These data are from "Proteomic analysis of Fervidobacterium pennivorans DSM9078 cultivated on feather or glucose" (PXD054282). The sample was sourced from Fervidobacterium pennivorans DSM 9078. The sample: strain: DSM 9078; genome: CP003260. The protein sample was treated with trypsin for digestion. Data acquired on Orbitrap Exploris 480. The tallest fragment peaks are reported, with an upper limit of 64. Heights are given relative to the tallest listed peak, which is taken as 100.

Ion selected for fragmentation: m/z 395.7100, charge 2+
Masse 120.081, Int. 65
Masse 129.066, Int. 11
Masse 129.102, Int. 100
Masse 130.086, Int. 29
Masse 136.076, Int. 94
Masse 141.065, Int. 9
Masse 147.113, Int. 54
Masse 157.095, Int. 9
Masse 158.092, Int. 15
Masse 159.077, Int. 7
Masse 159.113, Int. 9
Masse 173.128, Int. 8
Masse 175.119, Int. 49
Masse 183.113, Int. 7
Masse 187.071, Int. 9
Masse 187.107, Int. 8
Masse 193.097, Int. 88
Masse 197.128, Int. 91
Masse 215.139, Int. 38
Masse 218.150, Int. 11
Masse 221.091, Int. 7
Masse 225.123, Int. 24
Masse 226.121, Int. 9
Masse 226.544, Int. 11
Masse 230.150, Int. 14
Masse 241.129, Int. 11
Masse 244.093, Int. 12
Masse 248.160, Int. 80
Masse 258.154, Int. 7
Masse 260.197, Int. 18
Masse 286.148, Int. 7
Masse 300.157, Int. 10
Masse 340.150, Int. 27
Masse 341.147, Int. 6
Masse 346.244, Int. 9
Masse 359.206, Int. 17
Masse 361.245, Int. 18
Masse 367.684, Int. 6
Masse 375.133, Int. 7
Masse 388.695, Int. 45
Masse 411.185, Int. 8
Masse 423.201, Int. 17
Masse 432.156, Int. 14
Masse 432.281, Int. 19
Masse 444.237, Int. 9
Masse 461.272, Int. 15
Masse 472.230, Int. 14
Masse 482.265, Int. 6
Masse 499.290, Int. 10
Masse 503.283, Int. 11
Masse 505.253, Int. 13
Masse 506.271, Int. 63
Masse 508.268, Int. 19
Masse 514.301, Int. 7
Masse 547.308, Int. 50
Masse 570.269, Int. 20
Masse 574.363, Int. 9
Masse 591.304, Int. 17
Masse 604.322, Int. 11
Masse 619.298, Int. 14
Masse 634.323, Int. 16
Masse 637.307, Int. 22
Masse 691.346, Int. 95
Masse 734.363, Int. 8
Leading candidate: VGMNELK, probability 0.98
Modifications: none | Precursor error: -0.0 ppm | Source protein: CRISPR-associated protein, Cmr2 family (Ferpe_1536, H9UDL1) | Protein positions: 70-76 | Observed mass: 789.405 Da | Stretches of unproven order: N4-E5
Peak annotations:
mz,ion
147.113,y1
260.197,y2
503.283,y4
634.323,y5
691.346,y6
157.095,b2
130.086,y1-17
129.102,a2
375.133,internal-MNE
432.156,internal-GMNE